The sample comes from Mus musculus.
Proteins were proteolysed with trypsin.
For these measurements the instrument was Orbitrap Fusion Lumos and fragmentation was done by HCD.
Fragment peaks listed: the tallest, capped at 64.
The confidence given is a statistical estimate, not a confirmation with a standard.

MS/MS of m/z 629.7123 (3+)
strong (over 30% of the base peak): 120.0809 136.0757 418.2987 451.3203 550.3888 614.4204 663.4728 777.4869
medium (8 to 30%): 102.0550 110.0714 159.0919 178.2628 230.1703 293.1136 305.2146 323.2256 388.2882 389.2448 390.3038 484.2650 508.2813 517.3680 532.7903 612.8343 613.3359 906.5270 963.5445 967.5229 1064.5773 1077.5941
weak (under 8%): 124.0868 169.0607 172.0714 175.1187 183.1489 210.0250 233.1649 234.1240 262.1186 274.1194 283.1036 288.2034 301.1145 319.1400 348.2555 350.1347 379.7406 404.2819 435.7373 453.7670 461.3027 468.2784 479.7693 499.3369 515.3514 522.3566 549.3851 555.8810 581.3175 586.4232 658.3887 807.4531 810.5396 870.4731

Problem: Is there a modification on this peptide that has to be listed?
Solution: Yes (a TMTpro tag on the N-terminus and a TMTpro tag on K11).

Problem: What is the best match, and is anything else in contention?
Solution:
#1 (+304.21)-LPVYEGNFIVK(+304.21) | near certain

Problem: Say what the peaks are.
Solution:
E immonium: 102.0550
F immonium: 120.0809
Y immonium: 136.0757
int GN: 172.0714
int NF-CO: 234.1240
int NF: 262.1186
int EGN-H2O: 283.1036
int YE: 293.1136
int EGN: 301.1145
cleaved tag: 305.2146
int GNF: 319.1400
int YEG: 350.1347
a1+: 390.3038
b1+: 418.2987
y1+: 451.3203
b2+: 515.3514
y2+: 550.3888
a3+: 586.4232
b3+: 614.4204
y3+: 663.4728
b4+: 777.4869
y4+: 810.5396
b5+: 906.5270
b6+: 963.5445
b7+: 1077.5941

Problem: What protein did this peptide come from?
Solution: Lysosomal alpha-mannosidase (Man2b1, O09159), residues 528 to 538.

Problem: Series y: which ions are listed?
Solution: y1, y2, y3 and y4.

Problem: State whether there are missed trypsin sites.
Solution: Zero missed sites.

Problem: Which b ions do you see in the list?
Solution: b1, b2, b3, b4, b5, b6 and b7.